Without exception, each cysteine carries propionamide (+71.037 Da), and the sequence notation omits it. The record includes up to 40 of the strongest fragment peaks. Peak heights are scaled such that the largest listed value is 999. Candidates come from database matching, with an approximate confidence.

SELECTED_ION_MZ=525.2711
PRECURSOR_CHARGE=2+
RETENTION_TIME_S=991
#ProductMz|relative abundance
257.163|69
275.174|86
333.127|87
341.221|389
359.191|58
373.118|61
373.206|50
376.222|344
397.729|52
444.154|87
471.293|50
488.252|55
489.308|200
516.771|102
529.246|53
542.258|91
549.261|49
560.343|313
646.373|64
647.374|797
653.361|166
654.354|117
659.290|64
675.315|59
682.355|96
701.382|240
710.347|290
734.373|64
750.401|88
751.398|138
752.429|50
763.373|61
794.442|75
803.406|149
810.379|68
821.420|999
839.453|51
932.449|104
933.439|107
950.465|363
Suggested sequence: VECSALTQK [0.99]
PTMs: only the fixed ones
Formula: C43H76N12O16S
Precursor mass error: +5.1 ppm
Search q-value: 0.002
Neutral mass: 1048.528 Da
Specificity: one end was not made by the enzyme
Order taken from the database: Q8-K9
Fragment assignments: 257.163 y2-H2O, 275.174 y2, 333.127 int. CSA, 359.191 y3-NH3, 376.222 y3, 471.293 y4-H2O, 489.308 y4, 560.343 y5, 647.374 y6, 803.406 y7-H2O, 821.420 y7, 932.449 y8-H2O, 933.439 y8-NH3, 950.465 y8

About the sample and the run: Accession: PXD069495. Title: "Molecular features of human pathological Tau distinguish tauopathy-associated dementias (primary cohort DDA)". The sample derives from Homo sapiens. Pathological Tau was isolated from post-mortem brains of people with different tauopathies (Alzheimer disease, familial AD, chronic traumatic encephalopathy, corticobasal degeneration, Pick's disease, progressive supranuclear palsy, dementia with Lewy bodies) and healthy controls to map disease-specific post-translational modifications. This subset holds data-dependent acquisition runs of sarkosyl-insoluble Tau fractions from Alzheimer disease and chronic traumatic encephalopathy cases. Experimental condition: material: cerebral cortex; clinical group: chronic traumatic encephalopathy; extract: sarkosyl-insoluble fraction. Protease: trypsin. Data acquired on timsTOF Pro.